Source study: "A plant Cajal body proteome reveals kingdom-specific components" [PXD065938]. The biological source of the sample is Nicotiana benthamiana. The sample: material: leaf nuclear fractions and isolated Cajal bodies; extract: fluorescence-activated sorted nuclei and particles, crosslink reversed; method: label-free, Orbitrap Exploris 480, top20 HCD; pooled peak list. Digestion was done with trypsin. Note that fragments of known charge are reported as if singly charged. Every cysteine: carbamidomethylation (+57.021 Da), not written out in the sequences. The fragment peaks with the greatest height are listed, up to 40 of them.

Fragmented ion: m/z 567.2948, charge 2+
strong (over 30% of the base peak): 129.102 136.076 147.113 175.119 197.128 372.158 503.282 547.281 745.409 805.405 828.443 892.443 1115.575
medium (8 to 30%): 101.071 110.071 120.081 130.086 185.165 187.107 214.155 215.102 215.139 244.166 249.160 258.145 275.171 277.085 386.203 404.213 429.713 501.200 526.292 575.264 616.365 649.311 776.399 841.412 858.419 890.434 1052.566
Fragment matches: 147.113: y(1) +K, 275.171: y(2) +Q, 404.213: y(3) +E, 503.282: y(4) +V, 616.365: y(5) +L, 745.409: y(6) +E, 892.443: y(7) +M[+15.9949], 129.102: y(1)-H2O, 130.086: y(1)-NH3, 258.145: y(2)-NH3, 386.203: y(3)-H2O, 828.443: y(7)-CH4SO, 372.158: b(3)-NH3, 501.200: b(4)-NH3, 841.412: b(7)-H2O, 101.071: a(1), 214.155: a(2)
First choice: QLM[+15.9949]ELVEQK (confidence 99%)
PTMs: oxidation on M3 | Calculated monoisotopic mass: 1132.5798 Da | Precursor mass error: -4.2 ppm | Cleavages seen: 7 of 8 | Precursor neutral mass: 1132.575 Da